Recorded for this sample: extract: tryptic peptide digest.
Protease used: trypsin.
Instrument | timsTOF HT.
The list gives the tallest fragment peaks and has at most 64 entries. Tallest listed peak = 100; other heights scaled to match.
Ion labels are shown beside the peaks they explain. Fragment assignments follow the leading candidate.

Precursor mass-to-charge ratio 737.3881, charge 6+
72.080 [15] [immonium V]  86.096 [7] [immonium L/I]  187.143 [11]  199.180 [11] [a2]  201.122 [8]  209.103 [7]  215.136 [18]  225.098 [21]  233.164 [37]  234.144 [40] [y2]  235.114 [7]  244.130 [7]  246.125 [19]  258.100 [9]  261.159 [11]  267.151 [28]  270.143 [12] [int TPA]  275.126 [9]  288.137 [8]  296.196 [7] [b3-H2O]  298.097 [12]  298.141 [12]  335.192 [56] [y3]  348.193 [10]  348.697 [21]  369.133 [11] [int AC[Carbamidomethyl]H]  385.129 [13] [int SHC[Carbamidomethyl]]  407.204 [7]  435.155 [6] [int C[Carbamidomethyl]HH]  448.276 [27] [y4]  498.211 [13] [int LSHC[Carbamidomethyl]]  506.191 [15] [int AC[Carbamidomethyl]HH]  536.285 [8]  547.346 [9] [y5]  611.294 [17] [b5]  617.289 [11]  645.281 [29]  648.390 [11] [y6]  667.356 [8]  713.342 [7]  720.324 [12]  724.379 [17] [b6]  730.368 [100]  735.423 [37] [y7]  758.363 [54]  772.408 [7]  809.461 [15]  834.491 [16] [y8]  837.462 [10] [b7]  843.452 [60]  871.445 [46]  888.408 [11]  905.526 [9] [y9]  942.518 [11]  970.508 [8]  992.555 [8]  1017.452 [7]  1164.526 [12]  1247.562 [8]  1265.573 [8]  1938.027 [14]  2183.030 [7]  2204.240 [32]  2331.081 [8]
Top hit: LLSHC[Carbamidomethyl]LLVTLAC[Carbamidomethyl]HHPTEFTPAVHASLDKFFAAVSTVLTSK
Assignment confidence: 90%
Runners-up: none in contention
PTMs: carbamidomethylation on C5 and carbamidomethylation on C12 | Chemical formula: C201H316N52O56S2 | Calculated mass: 4418.2919 Da | Mass error: -1.6 ppm | Neutral mass: 4418.285 Da | Order not fixed by the main ion series: L1-C5, V8-A31, S39-K40